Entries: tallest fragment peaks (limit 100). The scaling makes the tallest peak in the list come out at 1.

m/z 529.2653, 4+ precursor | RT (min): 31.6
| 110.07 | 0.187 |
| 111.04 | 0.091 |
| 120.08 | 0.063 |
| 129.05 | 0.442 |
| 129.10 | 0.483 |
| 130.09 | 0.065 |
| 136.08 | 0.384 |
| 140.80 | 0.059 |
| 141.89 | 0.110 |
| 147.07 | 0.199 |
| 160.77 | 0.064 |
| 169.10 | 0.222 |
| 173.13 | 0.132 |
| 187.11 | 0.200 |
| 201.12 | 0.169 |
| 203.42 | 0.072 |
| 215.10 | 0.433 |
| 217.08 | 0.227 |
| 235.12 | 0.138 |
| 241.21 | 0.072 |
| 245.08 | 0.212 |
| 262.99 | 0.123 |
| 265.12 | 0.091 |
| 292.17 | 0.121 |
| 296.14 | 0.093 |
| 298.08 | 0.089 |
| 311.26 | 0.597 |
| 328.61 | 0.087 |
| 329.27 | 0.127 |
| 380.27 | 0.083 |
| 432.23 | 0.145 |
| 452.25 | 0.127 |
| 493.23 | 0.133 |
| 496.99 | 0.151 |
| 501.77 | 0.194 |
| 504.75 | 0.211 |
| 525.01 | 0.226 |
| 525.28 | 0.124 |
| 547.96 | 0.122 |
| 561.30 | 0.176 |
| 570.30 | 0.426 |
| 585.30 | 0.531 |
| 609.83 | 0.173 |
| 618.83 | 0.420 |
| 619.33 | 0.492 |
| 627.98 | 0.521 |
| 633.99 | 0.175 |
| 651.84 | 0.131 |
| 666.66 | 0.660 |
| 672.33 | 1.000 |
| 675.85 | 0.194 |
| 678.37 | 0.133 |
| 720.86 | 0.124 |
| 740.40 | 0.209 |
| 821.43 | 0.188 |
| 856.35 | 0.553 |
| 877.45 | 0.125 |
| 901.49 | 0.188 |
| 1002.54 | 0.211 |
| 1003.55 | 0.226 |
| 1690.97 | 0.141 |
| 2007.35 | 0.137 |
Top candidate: VDEEYKNPHTVDRVPMGK
Confidence in the match: 99%
Not ruled out: none
Elemental formula: C91H144N26O30S
Intensity explained: 46%
Bonds covered: 9 of 17
Protein: Phosphorylase b kinase regulatory subunit alpha, liver isoform (PHKA2, P46019)
Residues: 380-397
Organism: Homo sapiens
Observed mass: 2113.032 Da
Order taken from the database: Y5-K6, V11-V14, P15-K18
Peak identities: 672.33 is y17^3+ | 619.33 is y11^2+ isotope | 129.10 is y1-18 | 215.10 is b2 | 570.30 is y10^2+ | 618.83 is y11^2+ | 136.08 is imm. Y | 1003.55 is y9 isotope | 525.01 is prec-17^4+ | 1002.54 is y9 | 187.11 is a2 | 675.85 is y12^2+ | 501.77 is y9^2+ | 821.43 is y14^2+ | 901.49 is y8 | 110.07 is imm. H | 561.30 is y10-18^2+ | 633.99 is y16^3+ | 609.83 is y11-18^2+ | 432.23 is y4 | 877.45 is y15-17^2+ | 547.96 is y14^3+ | 130.09 is y1-17

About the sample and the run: This sample is of Homo sapiens origin. The proteins had been digested by trypsin. Fragmentation technique: HCD.